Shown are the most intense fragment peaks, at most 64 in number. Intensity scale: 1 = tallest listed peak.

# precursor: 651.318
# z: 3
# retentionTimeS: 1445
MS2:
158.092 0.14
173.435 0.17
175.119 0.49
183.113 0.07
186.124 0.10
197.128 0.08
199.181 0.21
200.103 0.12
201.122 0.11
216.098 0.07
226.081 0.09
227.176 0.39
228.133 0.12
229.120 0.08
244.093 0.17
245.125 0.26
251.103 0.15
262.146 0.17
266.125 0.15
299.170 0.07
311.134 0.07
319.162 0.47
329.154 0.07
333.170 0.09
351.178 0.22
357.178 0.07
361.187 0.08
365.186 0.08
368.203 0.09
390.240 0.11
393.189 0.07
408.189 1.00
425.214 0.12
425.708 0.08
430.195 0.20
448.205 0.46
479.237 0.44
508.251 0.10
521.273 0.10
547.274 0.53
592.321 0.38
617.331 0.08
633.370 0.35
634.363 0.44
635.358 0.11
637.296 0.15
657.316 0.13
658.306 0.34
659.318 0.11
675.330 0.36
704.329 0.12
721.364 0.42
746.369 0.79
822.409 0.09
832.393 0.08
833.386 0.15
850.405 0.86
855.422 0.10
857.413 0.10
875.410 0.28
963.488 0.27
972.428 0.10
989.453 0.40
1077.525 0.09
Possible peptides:
- NVHQLEELNEAQVEGDK - 99%
Calculated mass: 1950.9283 Da | Source protein: Elongation factor Ts (tsf, Q8R600) | Protein's organism: Fusobacterium nucleatum
Peak assignments:
  186.124 a2+
  200.103 internal AQ
  201.122 internal VE-CO
  216.098 internal NE-CO
  226.081 internal NE-H2O
  228.133 internal LN
  229.120 internal VE
  244.093 internal NE
  266.125 internal HQ
  299.170 internal AQV
  319.162 y3+
  333.170 b3-H2O+
  351.178 b3+
  357.178 internal ELN
  361.187 b6++
  425.708 b7++
  430.195 y4-H2O+
  448.205 y4+
  479.237 b4+
  508.251 internal HQLE
  547.274 y5+
  592.321 b5+
  657.316 y6-H2O+
  658.306 y6-NH3+
  675.330 y6+
  704.329 b6-NH3+
  721.364 b6+
  746.369 y7+
  822.409 a7+
  832.393 b7-H2O+
  833.386 b7-NH3+
  850.405 b7+
  875.410 y8+
  963.488 b8+
  972.428 y9-NH3+
  989.453 y9+
  1077.525 b9+

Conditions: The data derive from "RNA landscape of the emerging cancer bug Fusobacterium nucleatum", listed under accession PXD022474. In terms of species, the sample is from Fusobacterium nucleatum subsp. nucleatum ATCC 23726. Recorded for this sample: strain: ATCC 23726. Proteins were digested with trypsin. The fragmentation method was HCD, and the measurements were made on Orbitrap Fusion.